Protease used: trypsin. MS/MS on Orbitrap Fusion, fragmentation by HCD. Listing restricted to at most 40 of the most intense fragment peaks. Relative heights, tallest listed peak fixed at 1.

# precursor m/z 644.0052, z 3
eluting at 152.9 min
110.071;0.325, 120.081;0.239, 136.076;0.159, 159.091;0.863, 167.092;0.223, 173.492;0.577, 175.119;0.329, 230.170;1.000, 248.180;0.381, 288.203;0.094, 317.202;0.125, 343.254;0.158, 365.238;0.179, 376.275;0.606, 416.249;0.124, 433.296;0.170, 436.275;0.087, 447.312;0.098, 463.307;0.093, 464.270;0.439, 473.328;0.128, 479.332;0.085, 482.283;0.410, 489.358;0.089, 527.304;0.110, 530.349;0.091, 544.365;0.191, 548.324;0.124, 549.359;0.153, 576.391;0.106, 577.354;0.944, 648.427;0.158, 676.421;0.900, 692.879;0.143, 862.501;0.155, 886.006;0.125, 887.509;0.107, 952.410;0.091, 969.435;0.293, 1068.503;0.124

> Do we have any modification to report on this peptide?
Yes. To report: a TMT 6/10/11-plex tag on the N-terminus and carbamidomethylation on H11.

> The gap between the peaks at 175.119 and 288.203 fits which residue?
Observed difference: 113.084. Matching residue: leucine or isoleucine (L/I). Residue mass: 113.084.

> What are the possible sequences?
1) (tmt)-SFLVWVNEEDH(cam)LR (prob. 0.90)

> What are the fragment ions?
175.12 y(1)
288.20 y(2)
482.28 y(3)
969.44 y(7)
1068.50 y(8)
317.20 b(1)
464.27 b(2)
577.35 b(3)
676.42 b(4)
862.50 b(5)
952.41 y(7)-NH3
436.28 a(2)
549.36 a(3)
648.43 a(4)
110.07 immonium H
120.08 immonium F
159.09 immonium W
230.17 intact tag

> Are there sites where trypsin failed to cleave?
None.

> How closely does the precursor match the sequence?
Calculated m/z 644.0055 implies an error of -0.5 ppm.

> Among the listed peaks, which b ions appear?
b1, b2, b3, b4 and b5.